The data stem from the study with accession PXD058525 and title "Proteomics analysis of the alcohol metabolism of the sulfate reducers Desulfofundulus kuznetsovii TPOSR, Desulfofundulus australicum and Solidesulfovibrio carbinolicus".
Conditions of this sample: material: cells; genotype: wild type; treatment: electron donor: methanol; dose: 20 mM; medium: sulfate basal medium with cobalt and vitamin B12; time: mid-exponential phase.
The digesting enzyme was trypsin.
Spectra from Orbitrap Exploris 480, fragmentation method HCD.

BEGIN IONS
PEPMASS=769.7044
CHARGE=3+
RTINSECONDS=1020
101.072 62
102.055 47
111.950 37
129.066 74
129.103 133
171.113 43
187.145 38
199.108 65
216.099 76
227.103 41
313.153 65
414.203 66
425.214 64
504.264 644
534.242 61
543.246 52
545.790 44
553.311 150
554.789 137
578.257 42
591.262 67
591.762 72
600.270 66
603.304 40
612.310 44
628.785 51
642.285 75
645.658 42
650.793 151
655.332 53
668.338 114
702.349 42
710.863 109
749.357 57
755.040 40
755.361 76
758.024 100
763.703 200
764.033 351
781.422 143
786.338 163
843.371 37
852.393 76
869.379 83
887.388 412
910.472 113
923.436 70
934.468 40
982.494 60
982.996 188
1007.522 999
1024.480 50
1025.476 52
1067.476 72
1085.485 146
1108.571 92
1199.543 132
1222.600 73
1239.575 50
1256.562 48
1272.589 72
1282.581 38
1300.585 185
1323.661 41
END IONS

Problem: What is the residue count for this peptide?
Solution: 21 residues.

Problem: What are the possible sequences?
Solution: GAEDGRAETPTNTPELDKYSR
Reliability: 0.99

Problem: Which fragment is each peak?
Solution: 1007.522 -> y8; 504.264 -> y8²⁺; 887.388 -> b9; 764.033 -> p-NH3³⁺; 763.703 -> p-H2O³⁺; 1300.585 -> b13; 786.338 -> b8; 650.793 -> b13²⁺; 553.311 -> y4; 1085.485 -> b11; 781.422 -> y6; 554.789 -> y9²⁺; 1199.543 -> b12; 668.338 -> y5; 910.472 -> y7; 710.863 -> y12²⁺; 1108.571 -> y9; 869.379 -> b9-H2O; 216.099 -> TN internal; 642.285 -> b13-NH3²⁺; 129.066 -> b2; 1222.600 -> y10; 1067.476 -> b11-H2O; 591.762 -> b12-NH3²⁺; 1272.589 -> a13; 591.262 -> b12-H2O²⁺; 600.270 -> b12²⁺; 414.203 -> TPTN internal; 313.153 -> PTN internal; 199.108 -> TP internal; 425.214 -> y3; 101.072 -> a2; 534.242 -> b11-H2O²⁺; 543.246 -> b11²⁺; 102.055 -> Imm-E; 545.790 -> y9-H2O²⁺; 171.113 -> TP-CO internal; 702.349 -> y12-NH3²⁺; 1323.661 -> y11; 227.103 -> PE internal; 603.304 -> y10-NH3²⁺; 1282.581 -> b13-H2O